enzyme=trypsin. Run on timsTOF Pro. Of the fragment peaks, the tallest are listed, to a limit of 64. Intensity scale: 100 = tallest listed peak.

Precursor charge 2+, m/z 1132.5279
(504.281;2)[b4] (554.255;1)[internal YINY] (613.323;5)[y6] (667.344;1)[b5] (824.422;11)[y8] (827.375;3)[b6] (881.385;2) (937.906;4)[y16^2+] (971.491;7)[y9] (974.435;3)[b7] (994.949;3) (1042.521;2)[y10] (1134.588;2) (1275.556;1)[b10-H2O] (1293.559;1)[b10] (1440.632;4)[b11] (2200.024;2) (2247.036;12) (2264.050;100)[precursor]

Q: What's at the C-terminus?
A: K = lysine.

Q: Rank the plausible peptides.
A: IYINYC(cam)FM(ox)TAFPNPASNPK [99%]

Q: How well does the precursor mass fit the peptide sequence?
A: Calculated m/z 1132.5294 implies an error of -1.3 ppm.

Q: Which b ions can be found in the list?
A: b4, b5, b6, b7, b10 and b11.

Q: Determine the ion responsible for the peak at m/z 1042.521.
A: The m/z 1042.521 peak is y10, meaning the last 10 residues (AFPNPASNPK), charge 1+.